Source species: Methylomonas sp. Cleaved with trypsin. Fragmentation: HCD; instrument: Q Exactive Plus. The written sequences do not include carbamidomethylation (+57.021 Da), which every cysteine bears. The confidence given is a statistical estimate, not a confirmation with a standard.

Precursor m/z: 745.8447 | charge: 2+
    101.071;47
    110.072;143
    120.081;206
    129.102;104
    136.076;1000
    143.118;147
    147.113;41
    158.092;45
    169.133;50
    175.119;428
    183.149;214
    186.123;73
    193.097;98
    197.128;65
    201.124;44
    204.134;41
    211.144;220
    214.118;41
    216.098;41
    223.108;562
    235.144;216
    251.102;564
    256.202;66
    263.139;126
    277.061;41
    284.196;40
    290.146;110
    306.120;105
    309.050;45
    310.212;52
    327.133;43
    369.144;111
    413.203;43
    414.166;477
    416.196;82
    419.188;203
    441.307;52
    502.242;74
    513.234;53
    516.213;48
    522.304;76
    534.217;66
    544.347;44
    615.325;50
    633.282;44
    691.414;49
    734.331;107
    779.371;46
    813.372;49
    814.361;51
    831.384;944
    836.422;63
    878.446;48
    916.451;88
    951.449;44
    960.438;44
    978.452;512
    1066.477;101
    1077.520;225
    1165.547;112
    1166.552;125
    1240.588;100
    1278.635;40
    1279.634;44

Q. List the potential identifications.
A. {"SYYVFPTVDEDR": "confident, 99%"}

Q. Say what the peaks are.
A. 175.119 is y_1 | 290.146 is y_2 | 419.188 is y_3 | 534.217 is y_4 | 633.282 is y_5 | 734.331 is y_6 | 831.384 is y_7 | 416.196 is y_7 2+ | 978.452 is y_8 | 1077.520 is y_9 | 1240.588 is y_10 | 251.102 is b_2 | 414.166 is b_3 | 513.234 is b_4 | 158.092 is y_1-NH3 | 813.372 is y_7-H2O | 814.361 is y_7-NH3 | 960.438 is y_8-H2O | 223.108 is a_2 | 201.124 is internal TV | 235.144 is internal YV-CO | 263.139 is internal YV | 327.133 is internal YY | 413.203 is internal PTVD | 120.081 is immonium F | 136.076 is immonium Y

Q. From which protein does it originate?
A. Uncharacterized protein (A1507_12945, A0A177NEX9, Methylomonas koyamae), residues 389 to 400; it is shared, with other genes numbering 1.